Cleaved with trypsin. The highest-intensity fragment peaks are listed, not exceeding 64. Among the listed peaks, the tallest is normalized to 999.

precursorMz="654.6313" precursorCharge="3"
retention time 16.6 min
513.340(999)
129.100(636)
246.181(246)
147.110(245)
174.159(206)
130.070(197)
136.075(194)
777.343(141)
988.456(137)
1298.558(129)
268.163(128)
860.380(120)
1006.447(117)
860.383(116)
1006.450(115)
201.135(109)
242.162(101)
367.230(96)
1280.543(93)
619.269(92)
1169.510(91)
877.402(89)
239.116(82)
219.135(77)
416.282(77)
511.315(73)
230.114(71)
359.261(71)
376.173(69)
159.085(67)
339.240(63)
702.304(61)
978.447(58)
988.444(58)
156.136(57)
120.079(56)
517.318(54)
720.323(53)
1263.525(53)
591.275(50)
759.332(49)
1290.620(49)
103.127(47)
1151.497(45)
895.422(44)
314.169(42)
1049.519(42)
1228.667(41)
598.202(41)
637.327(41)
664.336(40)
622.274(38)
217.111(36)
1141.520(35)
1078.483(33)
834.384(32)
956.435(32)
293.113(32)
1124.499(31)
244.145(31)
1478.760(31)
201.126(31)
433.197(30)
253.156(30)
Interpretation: KNWM[Oxidation]SGGGGGRSPDPDATR, outside chance or KNW[Oxidation]MSGGGGGRSPDPDATR, outside chance
Too few site-determining ions to place the modification firmly.
Precursor neutral mass: 1960.872 Da
Fragment matches (top candidate): [(777.343, "b7"), (860.380, "y17++"), (702.304, "b14++"), (720.323, "b6"), (759.332, "b7-H2O")]